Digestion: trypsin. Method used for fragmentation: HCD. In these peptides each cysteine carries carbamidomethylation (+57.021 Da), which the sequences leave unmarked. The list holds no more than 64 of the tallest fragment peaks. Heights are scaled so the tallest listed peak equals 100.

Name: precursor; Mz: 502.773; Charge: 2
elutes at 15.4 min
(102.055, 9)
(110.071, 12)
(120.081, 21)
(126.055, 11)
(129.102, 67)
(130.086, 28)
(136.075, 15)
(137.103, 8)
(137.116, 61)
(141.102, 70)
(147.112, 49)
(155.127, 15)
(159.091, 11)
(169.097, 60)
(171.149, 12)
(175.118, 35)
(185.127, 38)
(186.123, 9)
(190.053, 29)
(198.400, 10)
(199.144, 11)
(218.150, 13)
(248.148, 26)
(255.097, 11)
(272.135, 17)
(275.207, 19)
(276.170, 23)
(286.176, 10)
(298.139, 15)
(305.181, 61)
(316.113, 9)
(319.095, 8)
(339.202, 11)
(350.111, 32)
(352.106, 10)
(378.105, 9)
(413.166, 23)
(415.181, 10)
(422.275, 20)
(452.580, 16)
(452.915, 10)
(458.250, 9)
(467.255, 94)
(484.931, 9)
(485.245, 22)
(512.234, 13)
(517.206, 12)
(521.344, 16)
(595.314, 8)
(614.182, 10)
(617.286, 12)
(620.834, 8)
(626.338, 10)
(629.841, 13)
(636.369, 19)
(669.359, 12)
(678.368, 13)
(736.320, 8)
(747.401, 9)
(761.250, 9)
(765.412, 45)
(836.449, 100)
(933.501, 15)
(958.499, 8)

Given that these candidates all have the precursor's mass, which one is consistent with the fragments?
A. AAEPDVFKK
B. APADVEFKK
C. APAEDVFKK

C
Looking at matched b and y ions, we get 7 for A, 8 for B and 10 for C.

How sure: 99%
Assigned peaks: 102.055 E immonium | 120.081 F immonium | 129.102 y1-H2O | 130.086 y1-NH3 | 141.102 a2 | 147.112 y1 | 169.097 b2 | 275.207 y2 | 276.170 internal FK | 298.139 internal PAE | 316.113 internal AED | 413.166 internal PAED | 415.181 internal AEDV | 422.275 y3 | 458.250 y8-H2O^2 | 467.255 y8^2 | 512.234 internal PAEDV | 521.344 y4 | 636.369 y5 | 747.401 y6-H2O | 765.412 y6 | 836.449 y7 | 933.501 y8